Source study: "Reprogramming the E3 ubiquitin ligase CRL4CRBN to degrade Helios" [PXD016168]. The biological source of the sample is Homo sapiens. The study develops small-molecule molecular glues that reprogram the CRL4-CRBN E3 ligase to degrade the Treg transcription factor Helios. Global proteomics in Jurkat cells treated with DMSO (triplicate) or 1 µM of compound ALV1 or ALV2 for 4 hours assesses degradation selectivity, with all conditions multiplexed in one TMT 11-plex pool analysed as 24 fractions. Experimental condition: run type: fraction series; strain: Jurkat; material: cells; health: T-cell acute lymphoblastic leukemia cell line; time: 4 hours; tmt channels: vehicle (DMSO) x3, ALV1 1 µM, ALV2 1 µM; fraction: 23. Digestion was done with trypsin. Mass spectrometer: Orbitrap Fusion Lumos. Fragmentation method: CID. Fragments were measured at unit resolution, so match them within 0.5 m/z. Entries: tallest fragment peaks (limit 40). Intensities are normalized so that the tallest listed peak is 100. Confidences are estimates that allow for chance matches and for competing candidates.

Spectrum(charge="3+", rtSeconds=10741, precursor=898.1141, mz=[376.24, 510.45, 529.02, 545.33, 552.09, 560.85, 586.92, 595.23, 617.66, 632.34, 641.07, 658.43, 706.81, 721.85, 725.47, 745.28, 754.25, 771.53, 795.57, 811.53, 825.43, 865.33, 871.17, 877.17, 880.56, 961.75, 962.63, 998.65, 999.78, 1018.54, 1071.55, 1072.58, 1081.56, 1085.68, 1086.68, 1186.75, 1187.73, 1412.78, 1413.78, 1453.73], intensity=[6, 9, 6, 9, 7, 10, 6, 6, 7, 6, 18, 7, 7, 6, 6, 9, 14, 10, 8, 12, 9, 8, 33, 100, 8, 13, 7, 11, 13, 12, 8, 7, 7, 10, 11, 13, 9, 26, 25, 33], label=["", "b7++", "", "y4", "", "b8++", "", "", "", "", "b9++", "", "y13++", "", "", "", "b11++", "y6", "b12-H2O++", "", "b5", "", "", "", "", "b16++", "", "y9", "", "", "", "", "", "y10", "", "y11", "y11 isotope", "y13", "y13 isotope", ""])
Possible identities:
* (tmt)-M(ox)FGLMHGTC(cam)PETSGGLLIC(cam)LPR, 0.65
* (tmt)-MFGLM(ox)HGTC(cam)PETSGGLLIC(cam)LPR, 0.35
The site of the modification is ambiguous.
Protein match: Selenide, water dikinase 1 (SEPHS1, P49903) | Species: Homo sapiens